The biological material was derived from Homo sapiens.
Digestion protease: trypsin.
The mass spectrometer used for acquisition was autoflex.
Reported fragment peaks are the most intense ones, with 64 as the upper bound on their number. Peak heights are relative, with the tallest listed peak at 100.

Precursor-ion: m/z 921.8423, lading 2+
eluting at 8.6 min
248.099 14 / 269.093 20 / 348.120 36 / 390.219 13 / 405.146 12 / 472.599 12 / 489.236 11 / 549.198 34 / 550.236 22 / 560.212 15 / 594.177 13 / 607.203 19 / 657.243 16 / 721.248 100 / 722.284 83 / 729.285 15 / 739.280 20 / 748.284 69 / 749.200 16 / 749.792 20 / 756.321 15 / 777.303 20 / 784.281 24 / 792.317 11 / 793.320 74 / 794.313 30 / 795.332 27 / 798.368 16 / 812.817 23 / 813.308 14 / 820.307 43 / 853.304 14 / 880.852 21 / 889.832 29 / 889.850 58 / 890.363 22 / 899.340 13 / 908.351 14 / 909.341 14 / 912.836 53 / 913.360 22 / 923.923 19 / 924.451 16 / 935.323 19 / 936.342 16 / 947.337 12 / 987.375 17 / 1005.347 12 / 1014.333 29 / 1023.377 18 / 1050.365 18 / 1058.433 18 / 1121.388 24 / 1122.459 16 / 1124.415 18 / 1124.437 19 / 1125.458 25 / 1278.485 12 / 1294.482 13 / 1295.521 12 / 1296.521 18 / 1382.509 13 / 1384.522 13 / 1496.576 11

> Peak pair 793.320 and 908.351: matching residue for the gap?
Here the gap is 115.031, a match for aspartate (D) with its residue mass of 115.027.

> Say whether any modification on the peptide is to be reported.
Yes, namely oxidation on M1 and carbamidomethylation on C15.

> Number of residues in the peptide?
The peptide has 19 residues.

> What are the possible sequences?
{"M[Oxidation]AEGGSGDVDDAGDC[Carbamidomethyl]SGAR": "99%"}

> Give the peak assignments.
  550.236 y5
  722.284 y7
  793.320 y8
  908.351 y9
  1023.377 y10
  1122.459 y11
  1294.482 y13
  748.284 y16 2+
  812.817 y17 2+
  348.120 b3
  405.146 b4
  549.198 b6
  721.248 b8
  820.307 b9
  935.323 b10
  1050.365 b11
  1121.388 b12
  1005.347 y10-H2O
  739.280 y16-H2O 2+
  657.243 b8-CH4SO
  792.317 a9
  912.836 prec-H2O 2+